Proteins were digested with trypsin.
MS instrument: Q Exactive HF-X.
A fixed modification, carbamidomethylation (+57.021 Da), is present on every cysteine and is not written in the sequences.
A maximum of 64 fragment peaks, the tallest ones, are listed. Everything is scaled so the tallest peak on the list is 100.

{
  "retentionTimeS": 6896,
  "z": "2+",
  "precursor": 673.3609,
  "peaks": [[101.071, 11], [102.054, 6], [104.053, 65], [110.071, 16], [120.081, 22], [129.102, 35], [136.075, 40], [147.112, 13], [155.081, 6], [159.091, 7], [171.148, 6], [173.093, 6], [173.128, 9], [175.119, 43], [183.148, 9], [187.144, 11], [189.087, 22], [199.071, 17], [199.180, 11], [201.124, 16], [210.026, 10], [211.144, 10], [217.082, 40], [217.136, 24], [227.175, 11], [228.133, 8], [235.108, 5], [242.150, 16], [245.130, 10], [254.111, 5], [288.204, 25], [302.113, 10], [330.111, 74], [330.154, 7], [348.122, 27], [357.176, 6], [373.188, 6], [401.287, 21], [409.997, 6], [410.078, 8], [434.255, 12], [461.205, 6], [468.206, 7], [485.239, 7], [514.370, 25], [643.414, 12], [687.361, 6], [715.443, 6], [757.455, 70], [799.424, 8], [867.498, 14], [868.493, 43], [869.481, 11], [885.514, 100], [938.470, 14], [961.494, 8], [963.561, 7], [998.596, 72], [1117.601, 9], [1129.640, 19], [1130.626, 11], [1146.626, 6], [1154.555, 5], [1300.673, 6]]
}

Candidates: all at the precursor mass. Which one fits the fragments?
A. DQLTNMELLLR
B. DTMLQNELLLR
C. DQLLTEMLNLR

The answer is B, DTMLQNELLLR.

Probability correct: 0.99
Peak identities: Imm-Q = 101.071, Imm-E = 102.054, Imm-M = 104.053, y1 = 175.119, a2 = 189.087, b2-18 = 199.071, int. LL-28 = 199.180, b2 = 217.082, int. ML-28 = 217.136, int. LL = 227.175, int. LQ = 242.150, int. ML = 245.130, y2 = 288.204, b3-18 = 330.111, b3 = 348.122, int. NEL = 357.176, int. MLQ = 373.188, y3 = 401.287, y7-18(2+) = 434.255, b4 = 461.205, y4 = 514.370, y5 = 643.414, y6 = 757.455, y7-18 = 867.498, y7-17 = 868.493, y7 = 885.514, y8 = 998.596, y9 = 1129.640